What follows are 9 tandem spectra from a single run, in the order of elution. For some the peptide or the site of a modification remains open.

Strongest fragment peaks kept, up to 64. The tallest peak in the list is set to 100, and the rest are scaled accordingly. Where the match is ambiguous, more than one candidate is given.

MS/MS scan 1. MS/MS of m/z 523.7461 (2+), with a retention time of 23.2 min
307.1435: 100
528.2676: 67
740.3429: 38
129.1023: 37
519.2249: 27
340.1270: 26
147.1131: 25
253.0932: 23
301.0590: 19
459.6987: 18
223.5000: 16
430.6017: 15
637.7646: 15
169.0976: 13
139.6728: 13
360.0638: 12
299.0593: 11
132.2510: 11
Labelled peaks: 147.1131: y(1), 307.1435: y(2), 519.2249: y(4), 528.2676: b(4), 740.3429: b(6), 129.1023: y(1)-H2O
ID: YRAHPDC(cam)K
Estimated probability: 90%
Calculated monoisotopic mass: 1045.4763 Da
Species: Pseudomonas putida
Observed mass: 1045.478 Da
Residues the ladder does not order: Y1-H4, P5-D6

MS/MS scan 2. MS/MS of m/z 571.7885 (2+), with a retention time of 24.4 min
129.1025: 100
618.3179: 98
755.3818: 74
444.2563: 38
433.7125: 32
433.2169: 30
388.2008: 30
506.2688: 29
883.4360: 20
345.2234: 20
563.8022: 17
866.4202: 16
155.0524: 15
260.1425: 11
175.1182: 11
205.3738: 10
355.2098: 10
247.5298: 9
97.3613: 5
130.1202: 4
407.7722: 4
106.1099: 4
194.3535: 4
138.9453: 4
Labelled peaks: 175.1182: y(1), 345.2234: y(3), 618.3179: y(6), 755.3818: y(7), 883.4360: y(8), 506.2688: y(9)(2+), 260.1425: b(2), 388.2008: b(3), 433.2169: y(8)-H2O(2+), 433.7125: y(8)-NH3(2+)
ID: MKQHGTDAVR
Estimated probability: 99%
Calculated monoisotopic mass: 1141.5662 Da
Species: Pseudomonas putida
Observed mass: 1141.562 Da
Residues the ladder does not order: G5-D7, A8-V9

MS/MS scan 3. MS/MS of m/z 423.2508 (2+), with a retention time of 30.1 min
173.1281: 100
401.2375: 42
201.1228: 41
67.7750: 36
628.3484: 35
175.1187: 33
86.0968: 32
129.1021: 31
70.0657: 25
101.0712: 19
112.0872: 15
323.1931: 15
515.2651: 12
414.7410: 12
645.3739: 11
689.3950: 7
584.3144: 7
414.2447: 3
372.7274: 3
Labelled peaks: 175.1187: y(1), 645.3739: y(5), 323.1931: y(5)(2+), 372.7274: y(6)(2+), 201.1228: b(2), 401.2375: b(4), 515.2651: y(4)-NH3, 628.3484: y(5)-NH3, 173.1281: a(2), 414.2447: precursor-H2O(2+), 414.7410: precursor-NH3(2+), 86.0968: L/I immonium, 112.0872: R-NH3 immonium
ID: TVLSNRR
Estimated probability: 95%
Calculated monoisotopic mass: 844.4879 Da
Species: Pseudomonas putida
Observed mass: 844.487 Da
Residues the ladder does not order: L3-S4, N5-R6

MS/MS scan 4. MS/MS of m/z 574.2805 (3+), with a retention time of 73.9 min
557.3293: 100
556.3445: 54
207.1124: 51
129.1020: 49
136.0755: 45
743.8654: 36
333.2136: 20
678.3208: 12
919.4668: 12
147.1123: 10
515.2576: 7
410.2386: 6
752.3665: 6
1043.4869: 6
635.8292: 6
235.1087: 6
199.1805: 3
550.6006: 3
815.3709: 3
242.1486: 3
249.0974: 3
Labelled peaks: 515.2576: y(4), 678.3208: y(5), 815.3709: y(6), 1043.4869: y(8), 635.8292: y(10)(2+), 743.8654: y(12)(2+), 550.6006: y(13)(3+), 235.1087: b(2), 207.1124: a(2), 136.0755: Y immonium
ID: AYSEKVIDHYENPR
Estimated probability: 90%
Calculated monoisotopic mass: 1719.8216 Da
Species: Pseudomonas putida
Observed mass: 1719.820 Da
Residues the ladder does not order: S3-E4, K5-V6, I7-D8, E11-R14

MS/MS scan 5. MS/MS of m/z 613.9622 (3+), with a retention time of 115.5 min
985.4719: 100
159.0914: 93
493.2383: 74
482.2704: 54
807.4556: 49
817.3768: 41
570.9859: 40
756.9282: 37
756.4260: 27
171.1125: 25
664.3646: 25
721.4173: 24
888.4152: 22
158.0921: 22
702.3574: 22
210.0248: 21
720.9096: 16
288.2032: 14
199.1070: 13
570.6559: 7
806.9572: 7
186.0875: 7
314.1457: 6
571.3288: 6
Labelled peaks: 482.2704: y(4), 702.3574: y(6), 817.3768: y(7), 888.4152: y(8), 985.4719: y(9), 493.2383: y(9)(2+), 186.0875: b(2), 314.1457: b(3), 158.0921: a(2), 171.1125: int GL, 199.1070: int PT, 159.0914: W immonium
ID: NAQQGLGWPADGYPTHK
Estimated probability: 90%
Calculated monoisotopic mass: 1838.8700 Da
Species: Pseudomonas putida
Observed mass: 1838.865 Da
Residues the ladder does not order: N1-A2, Q4-W8, G12-Y13, P14-K17

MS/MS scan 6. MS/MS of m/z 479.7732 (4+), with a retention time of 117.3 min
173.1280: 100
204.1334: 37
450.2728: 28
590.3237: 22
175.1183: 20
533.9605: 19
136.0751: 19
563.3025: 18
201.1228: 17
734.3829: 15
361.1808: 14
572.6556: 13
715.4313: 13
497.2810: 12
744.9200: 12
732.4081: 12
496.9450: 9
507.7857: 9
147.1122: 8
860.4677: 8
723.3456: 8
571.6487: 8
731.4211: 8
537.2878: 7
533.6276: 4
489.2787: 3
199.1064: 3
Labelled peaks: 175.1183: y(1), 361.1808: y(3), 489.2787: y(4), 590.3237: y(5), 563.3025: y(10)(2+), 744.9200: y(13)(2+), 496.9450: y(13)(3+), 572.6556: y(15)(3+), 201.1228: b(2), 173.1280: a(2), 497.2810: y(13)(3+)+i
ID: SIVQHLIHGELVTKGER
Estimated probability: 90%
Calculated monoisotopic mass: 1915.0639 Da
Species: Pseudomonas putida
Observed mass: 1915.064 Da
Residues the ladder does not order: S1-I2, V3-Q4, H5-I7, H8-V12, G15-E16

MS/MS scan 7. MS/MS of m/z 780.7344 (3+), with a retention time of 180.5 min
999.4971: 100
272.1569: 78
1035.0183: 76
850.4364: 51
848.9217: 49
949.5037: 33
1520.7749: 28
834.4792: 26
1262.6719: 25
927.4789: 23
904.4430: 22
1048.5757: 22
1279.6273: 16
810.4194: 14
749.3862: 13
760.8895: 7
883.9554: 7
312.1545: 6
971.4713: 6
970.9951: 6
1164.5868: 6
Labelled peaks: 834.4792: y(7), 949.5037: y(8), 1048.5757: y(9), 1520.7749: y(13), 760.8895: y(13)(2+), 810.4194: y(14)(2+), 883.9554: y(15)(2+), 927.4789: y(16)(2+), 970.9951: y(17)(2+), 999.4971: y(18)(2+), 1035.0183: y(19)(2+), 272.1569: b(3)
ID: TGLAGSSFVTDQQVDAFARLEK
Estimated probability: 45%
Next best: TGIAGSSFVTDQQVDAFARLEK, 45%
Mass alone cannot separate the I and L versions.
Observed mass: 2339.181 Da

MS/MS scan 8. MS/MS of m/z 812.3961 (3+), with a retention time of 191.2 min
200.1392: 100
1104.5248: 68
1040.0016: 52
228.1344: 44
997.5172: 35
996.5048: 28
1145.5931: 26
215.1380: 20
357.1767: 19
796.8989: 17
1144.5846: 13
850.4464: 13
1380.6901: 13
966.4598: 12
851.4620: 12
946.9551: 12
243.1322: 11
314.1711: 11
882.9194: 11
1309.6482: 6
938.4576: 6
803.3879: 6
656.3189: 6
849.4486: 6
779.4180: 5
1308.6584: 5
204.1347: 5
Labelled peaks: 204.1347: y(2), 656.3189: y(6), 803.3879: y(7), 966.4598: y(8), 796.8989: y(13)(2+), 882.9194: y(15)(2+), 946.9551: y(16)(2+), 996.5048: y(17)(2+), 1040.0016: y(18)(2+), 1104.5248: y(19)(2+), 228.1344: b(2), 357.1767: b(3), 938.4576: y(16)-NH3(2+), 200.1392: a(2), 215.1380: int LE-CO, 243.1322: int LE
ID: NLESVQGDERDIIYFSTTYGK
Estimated probability: 99%
Calculated monoisotopic mass: 2434.1652 Da
Species: Pseudomonas putida
Observed mass: 2434.166 Da
Residues the ladder does not order: N1-L2, G7-D8, E9-I13, S16-Y19, G20-K21

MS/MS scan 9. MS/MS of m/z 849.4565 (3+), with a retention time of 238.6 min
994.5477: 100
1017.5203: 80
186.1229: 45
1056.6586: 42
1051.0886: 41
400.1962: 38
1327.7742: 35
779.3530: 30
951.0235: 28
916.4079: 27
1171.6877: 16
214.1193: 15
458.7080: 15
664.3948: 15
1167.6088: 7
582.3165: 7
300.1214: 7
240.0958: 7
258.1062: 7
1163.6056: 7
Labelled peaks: 1056.6586: y(9), 1171.6877: y(10), 1327.7742: y(12), 664.3948: y(12)(2+), 951.0235: y(17)(2+), 994.5477: y(18)(2+), 1051.0886: y(19)(2+), 300.1214: b(3)-H2O, 240.0958: int EQ-H2O, 258.1062: int EQ
ID: STEQLSSLEMIGVDPLKYIVAPR
Estimated probability: 90%
Calculated monoisotopic mass: 2545.3462 Da
Species: Pseudomonas putida
Observed mass: 2545.348 Da
Residues the ladder does not order: S1-Q4, S7-I11, G12-V13, P15-R23

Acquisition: The sample was obtained from Pseudomonas putida KT2440. Cells grown in M9 glucose + casamino acids to mid-log (OD580 ~1.0); whole-cell proteome trypsin digested; label-free LC-MS/MS on Agilent 1200 nanoLC with LTQ Orbitrap XL; MaxQuant/Perseus quantification. Sample conditions: strain: PaW85 (KT2440 isogenic); material: whole cells; genotype: rluA deletion; medium: M9 glucose + casamino acids; time: mid-log phase. Proteins were proteolysed with trypsin. Instrument: LTQ Orbitrap XL.